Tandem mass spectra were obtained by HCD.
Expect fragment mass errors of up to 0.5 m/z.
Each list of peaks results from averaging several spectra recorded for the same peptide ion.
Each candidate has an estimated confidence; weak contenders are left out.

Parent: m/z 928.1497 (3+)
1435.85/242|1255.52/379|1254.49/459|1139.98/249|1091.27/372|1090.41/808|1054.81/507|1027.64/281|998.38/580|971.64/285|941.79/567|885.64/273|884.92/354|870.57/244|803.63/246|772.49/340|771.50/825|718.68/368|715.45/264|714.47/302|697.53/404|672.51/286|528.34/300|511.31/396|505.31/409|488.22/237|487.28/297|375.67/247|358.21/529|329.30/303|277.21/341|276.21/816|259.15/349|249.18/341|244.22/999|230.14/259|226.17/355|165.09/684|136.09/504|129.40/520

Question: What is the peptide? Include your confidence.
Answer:
#1 FQNDVALLLYGLHQQATVGPC[+57.0215]NVPK | confident, 99%

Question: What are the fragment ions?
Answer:
136.09	immonium Y
226.17	y2-H2O
244.22	y2
259.15	b2-NH3
276.21	b2
487.28	b4-H2O
505.31	b4
714.47	y6
718.68	y13++
771.50	y7
772.49	y7 iso1
803.63	y15++
870.57	y8
884.92	y16++
941.79	y17++
971.64	y9
998.38	y18++
1054.81	y19++
1090.41	y20++
1139.98	y21++
1254.49	y23++
1435.85	y13

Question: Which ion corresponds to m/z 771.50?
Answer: Identity of m/z 771.50: y7 - the last 7 residues (GPCNVPK), charge 1+.

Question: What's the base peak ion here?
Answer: You are looking at y2 at m/z 244.22, which corresponds to the last 2 residues (PK), charge 1+.

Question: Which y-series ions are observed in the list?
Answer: y2, y6, y7, y8, y9, y13, y15, y16, y17, y18, y19, y20, y21 and y23.

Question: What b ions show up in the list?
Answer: b2 and b4.